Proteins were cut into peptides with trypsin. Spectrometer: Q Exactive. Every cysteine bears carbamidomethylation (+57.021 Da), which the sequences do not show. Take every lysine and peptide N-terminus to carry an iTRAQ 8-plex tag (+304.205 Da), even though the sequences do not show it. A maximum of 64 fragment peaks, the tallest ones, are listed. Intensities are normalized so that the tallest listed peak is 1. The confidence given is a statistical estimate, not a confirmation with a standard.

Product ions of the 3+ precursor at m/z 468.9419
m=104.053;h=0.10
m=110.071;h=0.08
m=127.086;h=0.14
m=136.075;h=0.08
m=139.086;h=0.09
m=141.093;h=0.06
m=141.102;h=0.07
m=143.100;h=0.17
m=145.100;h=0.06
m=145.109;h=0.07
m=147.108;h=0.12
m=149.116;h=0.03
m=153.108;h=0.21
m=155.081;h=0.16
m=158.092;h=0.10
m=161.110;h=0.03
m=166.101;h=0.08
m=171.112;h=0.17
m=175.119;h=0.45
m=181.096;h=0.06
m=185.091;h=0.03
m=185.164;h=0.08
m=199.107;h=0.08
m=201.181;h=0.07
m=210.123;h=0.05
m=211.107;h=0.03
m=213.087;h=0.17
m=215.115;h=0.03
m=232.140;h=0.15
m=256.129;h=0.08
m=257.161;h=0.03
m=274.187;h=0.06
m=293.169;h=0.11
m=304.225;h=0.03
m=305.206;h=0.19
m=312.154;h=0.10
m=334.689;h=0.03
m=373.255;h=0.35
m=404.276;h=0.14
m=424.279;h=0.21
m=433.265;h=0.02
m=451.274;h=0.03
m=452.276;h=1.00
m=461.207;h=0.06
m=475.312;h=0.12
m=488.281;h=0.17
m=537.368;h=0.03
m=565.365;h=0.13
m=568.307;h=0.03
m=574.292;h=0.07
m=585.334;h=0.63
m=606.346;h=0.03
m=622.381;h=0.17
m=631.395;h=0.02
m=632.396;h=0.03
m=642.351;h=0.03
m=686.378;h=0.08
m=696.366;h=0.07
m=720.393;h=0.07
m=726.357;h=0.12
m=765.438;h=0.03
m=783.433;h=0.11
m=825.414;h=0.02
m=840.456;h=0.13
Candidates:
* FIGPTPDVVR	0.99
PTMs: only the fixed ones; Monoisotopic mass: 1403.8080 Da; Intensity explained: 61%; Order not fixed by the main ion series: none
Explained peaks: 175.119 -> y1 | 274.187 -> y2 | 373.255 -> y3 | 488.281 -> y4 | 585.334 -> y5 | 293.169 -> y5++ | 686.378 -> y6 | 783.433 -> y7 | 840.456 -> y8 | 452.276 -> b1 | 565.365 -> b2 | 622.381 -> b3 | 158.092 -> y1-NH3 | 257.161 -> y2-NH3 | 568.307 -> y5-NH3 | 334.689 -> y6-H2O++ | 537.368 -> a2 | 127.086 -> int GP-CO | 155.081 -> int GP | 171.112 -> int IG | 181.096 -> int PT-H2O | 185.091 -> int PD-CO | 199.107 -> int PT | 213.087 -> int PD | 256.129 -> int GPT | 312.154 -> int PDV